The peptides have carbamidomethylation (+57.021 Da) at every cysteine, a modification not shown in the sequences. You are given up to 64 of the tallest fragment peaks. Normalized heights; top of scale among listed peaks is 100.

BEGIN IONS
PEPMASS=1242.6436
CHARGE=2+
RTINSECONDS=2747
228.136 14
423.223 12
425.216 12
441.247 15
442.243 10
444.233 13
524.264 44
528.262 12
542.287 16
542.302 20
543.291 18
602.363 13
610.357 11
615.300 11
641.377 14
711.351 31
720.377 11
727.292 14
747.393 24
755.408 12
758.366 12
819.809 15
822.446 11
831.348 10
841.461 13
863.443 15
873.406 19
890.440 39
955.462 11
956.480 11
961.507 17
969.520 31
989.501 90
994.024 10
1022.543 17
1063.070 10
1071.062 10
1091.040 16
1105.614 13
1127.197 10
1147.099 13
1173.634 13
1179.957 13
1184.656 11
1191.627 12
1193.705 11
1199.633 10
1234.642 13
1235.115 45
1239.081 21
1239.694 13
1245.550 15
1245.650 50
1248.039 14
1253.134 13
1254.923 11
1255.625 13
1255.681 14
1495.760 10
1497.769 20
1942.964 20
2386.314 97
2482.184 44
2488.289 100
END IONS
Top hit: GNATVVNAYVPLANMFGYVNTLR
Confidence: strong, 90%
Elemental formula: C112H174N30O32S; Monoisotopic mass: 2483.2631 Da; Error: +3.8 ppm; Explained intensity: 24%; Bonds covered: 8 of 22; Protein match: Elongation factor G (fusA, B8H414); Residues: 638-660; Measured neutral mass: 2483.273 Da
Fragment matches: 425.216 b5-H2O, 542.287 b6, 602.363 y5, 822.446 y7, 873.406 b9-NH3, 890.440 b9, 961.507 a10, 969.520 y8, 989.501 b10, 1071.062 y19++, 1199.633 b12, 1495.760 y13, 1497.769 b15-H2O, 1942.964 y17

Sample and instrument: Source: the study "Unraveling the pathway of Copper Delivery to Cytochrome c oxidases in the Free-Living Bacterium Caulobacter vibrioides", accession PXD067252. The biological source of the sample is Caulobacter vibrioides NA1000. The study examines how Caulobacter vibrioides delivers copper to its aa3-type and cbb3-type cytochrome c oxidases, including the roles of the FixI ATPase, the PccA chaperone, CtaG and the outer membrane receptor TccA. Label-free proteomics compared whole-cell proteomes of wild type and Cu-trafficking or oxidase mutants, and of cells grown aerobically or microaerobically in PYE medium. The sample: strain: NA1000; material: whole cells. The protease here was trypsin. Instrument: timsTOF Pro.